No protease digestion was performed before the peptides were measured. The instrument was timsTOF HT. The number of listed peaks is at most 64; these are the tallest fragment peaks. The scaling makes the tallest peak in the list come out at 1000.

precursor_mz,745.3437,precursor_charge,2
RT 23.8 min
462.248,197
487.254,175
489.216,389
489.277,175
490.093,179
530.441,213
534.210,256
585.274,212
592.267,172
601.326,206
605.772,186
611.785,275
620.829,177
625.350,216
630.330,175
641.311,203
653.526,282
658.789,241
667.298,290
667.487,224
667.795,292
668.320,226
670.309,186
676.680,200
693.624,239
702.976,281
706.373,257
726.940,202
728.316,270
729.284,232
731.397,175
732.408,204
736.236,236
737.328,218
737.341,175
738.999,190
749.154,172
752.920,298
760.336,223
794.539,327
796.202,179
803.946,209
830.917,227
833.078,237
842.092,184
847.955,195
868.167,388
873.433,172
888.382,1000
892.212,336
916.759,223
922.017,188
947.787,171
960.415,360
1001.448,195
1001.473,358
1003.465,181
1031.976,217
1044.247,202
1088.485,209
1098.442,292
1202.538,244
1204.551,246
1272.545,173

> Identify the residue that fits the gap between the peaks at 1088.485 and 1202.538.
The step is 114.053; asparagine (N) has residue mass 114.043 and matches it.

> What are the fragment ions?
| m/z | ion |
|---|---|
| 760.336 | y6+ |
| 888.382 | y7+ |
| 1088.485 | y9+ |
| 1202.538 | y10+ |
| 667.298 | y11++ |
| 489.216 | b5+ |
| 1001.473 | b9+ |
| 658.789 | y11-NH3++ |
| 585.274 | b6-NH3+ |
| 1204.551 | b11-NH3+ |
| 667.795 | y11++ iso1 |

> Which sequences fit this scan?
GVMNSLQDRYGSY
Confidence: 99%
Other possibilities: none found

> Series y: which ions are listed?
y6, y7, y9, y10 and y11.

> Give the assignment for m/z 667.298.
The ion observed at m/z 667.298 is y11++. It represents the last 11 residues (MNSLQDRYGSY), charge 2+.